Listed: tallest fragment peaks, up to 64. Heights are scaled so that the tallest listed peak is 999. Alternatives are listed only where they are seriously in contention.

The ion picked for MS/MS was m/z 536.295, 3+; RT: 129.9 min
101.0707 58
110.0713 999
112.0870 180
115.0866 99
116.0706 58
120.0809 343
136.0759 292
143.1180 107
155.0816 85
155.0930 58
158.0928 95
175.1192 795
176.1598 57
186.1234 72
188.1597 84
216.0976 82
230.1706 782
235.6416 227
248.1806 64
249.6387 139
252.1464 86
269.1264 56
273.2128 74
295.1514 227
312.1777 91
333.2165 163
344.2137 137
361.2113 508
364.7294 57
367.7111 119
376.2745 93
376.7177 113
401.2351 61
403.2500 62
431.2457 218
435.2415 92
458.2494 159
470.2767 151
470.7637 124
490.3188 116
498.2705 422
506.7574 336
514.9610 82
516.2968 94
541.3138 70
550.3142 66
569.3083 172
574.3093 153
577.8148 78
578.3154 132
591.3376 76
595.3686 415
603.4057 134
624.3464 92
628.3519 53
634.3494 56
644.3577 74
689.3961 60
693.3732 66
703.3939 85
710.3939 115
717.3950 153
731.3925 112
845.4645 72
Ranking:
* [TMT6plex]-NSFRYN[Deamidated]GLIHR - 0.99
Molecular formula: C69[13C]4H112N21[15N]O19
Matched intensity: 53%
Bonds covered: 8 of 10
Source protein: Large ribosomal subunit protein eL28 (Rpl28, P41105)
Location: 36-46
Taxon: Mus musculus
Peak assignments: imm(H) 110.0713; imm(R-NH3) 112.0870; imm(F) 120.0809; imm(Y) 136.0759; y1-NH3 158.0928; y1 175.1192; intact tag 230.1706; y2-NH3 295.1514; y2 312.1777; b1 344.2137; b4²⁺ 367.7111; a2 403.2500; b2 431.2457; b6²⁺ 506.7574; a3 550.3142; b3 578.3154; y5 595.3686; y6-NH3 693.3732; y6 710.3939; b4-NH3 717.3950

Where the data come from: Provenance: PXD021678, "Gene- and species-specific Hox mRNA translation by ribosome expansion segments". Material from Mus musculus was analysed. Recorded for this sample: strain: C3H/10T1/2; material: cell lysate; extract: 4xS1m aptamer RNA pulldown, RNase A eluate. The peptides result from digestion with trypsin. Instrument = LTQ Orbitrap Elite; fragmentation = HCD.